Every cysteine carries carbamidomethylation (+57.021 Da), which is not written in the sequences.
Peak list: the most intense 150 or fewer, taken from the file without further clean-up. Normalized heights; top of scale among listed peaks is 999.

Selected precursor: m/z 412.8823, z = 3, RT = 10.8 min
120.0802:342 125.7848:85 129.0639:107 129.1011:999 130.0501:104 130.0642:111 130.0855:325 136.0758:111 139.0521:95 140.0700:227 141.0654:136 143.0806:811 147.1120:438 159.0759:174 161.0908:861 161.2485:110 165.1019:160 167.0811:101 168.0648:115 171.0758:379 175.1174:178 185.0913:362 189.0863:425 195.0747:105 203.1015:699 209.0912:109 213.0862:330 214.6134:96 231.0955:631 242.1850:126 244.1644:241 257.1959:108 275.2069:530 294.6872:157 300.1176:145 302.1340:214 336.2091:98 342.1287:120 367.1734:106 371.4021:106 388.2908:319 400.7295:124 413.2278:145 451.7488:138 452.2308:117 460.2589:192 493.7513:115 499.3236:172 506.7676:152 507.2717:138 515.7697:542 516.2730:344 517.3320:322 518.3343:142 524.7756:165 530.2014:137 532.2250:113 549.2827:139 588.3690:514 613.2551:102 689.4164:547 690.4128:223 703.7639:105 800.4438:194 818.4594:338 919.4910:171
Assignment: STETETAEIKK (prob. 0.99)
Elemental formula: C51H89N13O22
Calculated monoisotopic mass: 1235.6245 Da
Explained intensity: 63%
Bonds covered: 9 of 10
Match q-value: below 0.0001
Organism: Caenorhabditis elegans
Precursor neutral mass: 1235.625 Da
Residues the ladder does not order: S1-T2
Identified fragments:
m/z 129.1011: y1-H2O
m/z 161.0908: a2
m/z 203.1015: TE-CO internal
m/z 231.0955: TE internal
m/z 689.4164: y6
m/z 515.7697: y9-H2O 2+
m/z 275.2069: y2
m/z 588.3690: y5
m/z 147.1120: y1
m/z 189.0863: b2
m/z 171.0758: b2-H2O
m/z 516.2730: y9-H2O 2+ iso1
m/z 818.4594: y7
m/z 213.0862: TE-H2O internal
m/z 130.0855: y1-NH3
m/z 517.3320: y4
m/z 388.2908: y3
m/z 302.1340: ETA internal
m/z 800.4438: y7-H2O
m/z 460.2589: y8 2+
m/z 499.3236: y4-H2O
m/z 524.7756: y9 2+
m/z 294.6872: y5 2+
m/z 300.1176: b3-H2O
m/z 518.3343: y4 iso1
m/z 242.1850: IK internal
m/z 400.7295: y7-H2O 2+
m/z 257.1959: y2-H2O
m/z 336.2091: y6-H2O 2+

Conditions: Sample source (organism): Caenorhabditis elegans. Sample details: material: embryos; treatment: heat stress (26 °C); extract: GFP-Trap immunoprecipitation. The peptides come from proteins digested with trypsin. Fragment spectra were generated by HCD and measured on Orbitrap Exploris 480.